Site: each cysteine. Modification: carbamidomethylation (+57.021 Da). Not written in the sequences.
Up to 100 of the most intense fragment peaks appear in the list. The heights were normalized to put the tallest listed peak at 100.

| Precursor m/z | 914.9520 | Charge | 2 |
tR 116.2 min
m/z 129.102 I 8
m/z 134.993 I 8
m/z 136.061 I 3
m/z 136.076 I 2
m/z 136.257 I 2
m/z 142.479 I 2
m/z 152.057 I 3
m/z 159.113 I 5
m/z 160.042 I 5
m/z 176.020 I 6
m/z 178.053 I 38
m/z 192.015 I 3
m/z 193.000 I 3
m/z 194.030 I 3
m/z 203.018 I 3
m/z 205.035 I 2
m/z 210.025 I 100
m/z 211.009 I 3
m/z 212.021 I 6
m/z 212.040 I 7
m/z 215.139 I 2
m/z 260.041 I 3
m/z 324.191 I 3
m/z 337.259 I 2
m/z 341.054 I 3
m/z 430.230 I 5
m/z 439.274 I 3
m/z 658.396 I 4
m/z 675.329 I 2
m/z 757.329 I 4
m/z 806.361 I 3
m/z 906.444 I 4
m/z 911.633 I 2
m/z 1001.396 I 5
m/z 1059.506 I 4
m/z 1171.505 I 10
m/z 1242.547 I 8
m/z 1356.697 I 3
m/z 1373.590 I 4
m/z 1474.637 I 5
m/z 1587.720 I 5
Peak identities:
757.329 → y6
1001.396 → y8
1171.505 → y10
1242.547 → y11
1373.590 → y12
1474.637 → y13
1587.720 → y14
658.396 → b6
337.259 → b3-H2O
906.444 → precursor-NH3++
136.076 → imm Y
Peptide: KLLTMAGIEDCYTSAR (probable)
Mods: only the fixed ones
Formula: C77H129N21O26S2
Monoisotopic mass: 1827.8859 Da
Precursor mass error: +1.9 ppm
Share of listed intensity explained: 18%
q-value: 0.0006
From protein: Small ribosomal subunit protein uS5 (RpS2, P31009)
Protein's organism: Drosophila melanogaster
Residues whose order the peaks leave open: K1-L2, G7-I8, E9-D10, C11-R16

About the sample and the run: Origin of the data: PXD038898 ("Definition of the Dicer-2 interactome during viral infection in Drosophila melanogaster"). The sample originates from Drosophila melanogaster. The study maps in vivo protein partners of Dicer-2 in adult fruit flies by anti-GFP immunoprecipitation and mass spectrometry. Dicer-2 null flies complemented with wild-type, helicase-mutant or RNase III-mutant GFP::Dicer-2 were compared with control lines (wild-type and GFP-expressing) after mock (TRIS) or Drosophila C virus injection, in triplicate. Conditions of this sample: material: whole adult flies; extract: anti-GFP immunoprecipitate. The sample was digested using trypsin. The measurements were made on Q Exactive.